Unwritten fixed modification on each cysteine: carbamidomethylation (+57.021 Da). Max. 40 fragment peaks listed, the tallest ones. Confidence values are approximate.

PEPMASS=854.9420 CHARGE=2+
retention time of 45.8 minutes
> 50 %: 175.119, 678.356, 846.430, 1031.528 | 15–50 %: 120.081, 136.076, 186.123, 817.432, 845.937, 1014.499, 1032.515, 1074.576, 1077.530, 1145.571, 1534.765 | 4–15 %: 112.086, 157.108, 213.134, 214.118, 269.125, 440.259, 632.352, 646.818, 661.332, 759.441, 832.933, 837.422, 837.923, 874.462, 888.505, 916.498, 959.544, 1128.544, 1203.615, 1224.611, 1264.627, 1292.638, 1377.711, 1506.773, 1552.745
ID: RTGGLFGQVDNFLER (prob. 0.99)
Modifications: none
Precursor mass error: +0.1 ppm
Cleavages seen: 8 of 14
Neutral mass: 1707.869 Da
Order taken from the database: R1-L5, G7-Q8, L13-E14
Interpreted peaks: {"Imm-R-NH3": 112.086, "Imm-F": 120.081, "y1-H2O": 157.108, "y1": 175.119, "b6": 632.352, "b12++": 646.818, "y5-NH3": 661.332, "y5": 678.356, "b8": 817.432, "parent-H2O++": 845.937, "parent-NH3++": 846.430, "a9": 888.505, "b9": 916.498, "b10-NH3": 1014.499, "b10": 1031.528, "y9": 1077.530, "b11-NH3": 1128.544, "b11": 1145.571, "y10": 1224.611, "b12": 1292.638, "a14": 1506.773, "b14": 1534.765}

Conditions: The sample: run type: standard. For these spectra the fragmentation method was HCD. Material: synthetic peptides.